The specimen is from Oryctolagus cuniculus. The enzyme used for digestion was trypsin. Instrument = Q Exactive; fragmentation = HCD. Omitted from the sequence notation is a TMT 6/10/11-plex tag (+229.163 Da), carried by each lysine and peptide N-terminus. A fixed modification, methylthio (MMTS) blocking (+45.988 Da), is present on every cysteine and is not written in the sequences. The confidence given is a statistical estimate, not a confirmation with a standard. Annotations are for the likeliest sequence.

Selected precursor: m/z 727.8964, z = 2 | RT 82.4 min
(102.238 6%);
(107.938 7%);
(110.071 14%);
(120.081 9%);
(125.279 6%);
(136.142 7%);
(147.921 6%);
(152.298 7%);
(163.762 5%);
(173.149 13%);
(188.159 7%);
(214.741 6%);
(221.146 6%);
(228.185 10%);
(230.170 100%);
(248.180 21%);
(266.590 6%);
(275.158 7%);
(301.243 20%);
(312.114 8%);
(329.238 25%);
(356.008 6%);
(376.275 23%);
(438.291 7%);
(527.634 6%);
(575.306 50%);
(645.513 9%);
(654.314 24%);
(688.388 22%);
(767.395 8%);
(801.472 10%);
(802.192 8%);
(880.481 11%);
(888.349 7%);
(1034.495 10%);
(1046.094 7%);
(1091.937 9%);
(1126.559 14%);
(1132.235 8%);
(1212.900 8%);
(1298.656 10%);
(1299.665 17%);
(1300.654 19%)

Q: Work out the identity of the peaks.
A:
230.170  tag ion
575.306  b3
329.238  b1
654.314  y3
376.275  y1
688.388  b4
301.243  a1
880.481  y5
801.472  b5
767.395  y4

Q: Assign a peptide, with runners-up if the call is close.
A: VMDLICEK
Assignment confidence: 99%

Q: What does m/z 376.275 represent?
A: What appears at m/z 376.275 is y1, namely the last residue (K), charge 1+.

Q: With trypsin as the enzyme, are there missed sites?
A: No.

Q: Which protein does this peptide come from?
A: Ankyrin repeat and MYND domain-containing protein 2 (ANKMY2, G1TBK0), residues 177 to 184.